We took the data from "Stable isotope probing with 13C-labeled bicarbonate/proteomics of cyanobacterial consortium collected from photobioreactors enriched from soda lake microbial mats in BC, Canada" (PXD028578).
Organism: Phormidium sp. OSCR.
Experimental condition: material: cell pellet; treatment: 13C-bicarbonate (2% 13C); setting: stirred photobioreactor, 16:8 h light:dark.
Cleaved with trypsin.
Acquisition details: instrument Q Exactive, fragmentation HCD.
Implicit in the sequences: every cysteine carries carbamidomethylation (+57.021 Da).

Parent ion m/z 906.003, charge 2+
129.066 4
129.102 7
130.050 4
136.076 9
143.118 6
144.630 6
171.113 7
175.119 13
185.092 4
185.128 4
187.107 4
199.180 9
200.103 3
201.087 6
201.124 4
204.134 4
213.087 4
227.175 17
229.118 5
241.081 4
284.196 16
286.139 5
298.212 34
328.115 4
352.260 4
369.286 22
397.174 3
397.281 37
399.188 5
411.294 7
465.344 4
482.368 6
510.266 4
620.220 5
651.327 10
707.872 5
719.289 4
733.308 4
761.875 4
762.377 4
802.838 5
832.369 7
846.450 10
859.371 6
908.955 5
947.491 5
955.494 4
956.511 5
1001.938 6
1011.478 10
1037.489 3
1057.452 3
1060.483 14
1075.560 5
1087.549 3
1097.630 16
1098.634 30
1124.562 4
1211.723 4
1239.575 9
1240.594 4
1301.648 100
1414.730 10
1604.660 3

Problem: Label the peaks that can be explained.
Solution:
m/z 175.119: y1 +R
m/z 846.450: y7
m/z 947.491: y8 +T
m/z 1075.560: y9 +Q
m/z 1301.648: y11 +PE
m/z 651.327: y11++
m/z 1414.730: y12 +I
m/z 707.872: y12++
m/z 227.175: b2 +LL
m/z 298.212: b3 +A
m/z 397.281: b4 +V
m/z 199.180: a2
m/z 369.286: a4
m/z 143.118: internal AV-CO
m/z 171.113: internal AV
m/z 185.128: internal LA
m/z 201.087: internal EA
m/z 284.196: internal LAV

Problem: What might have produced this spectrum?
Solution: LLAVIPEQTPVQEAFR (prob. 99%)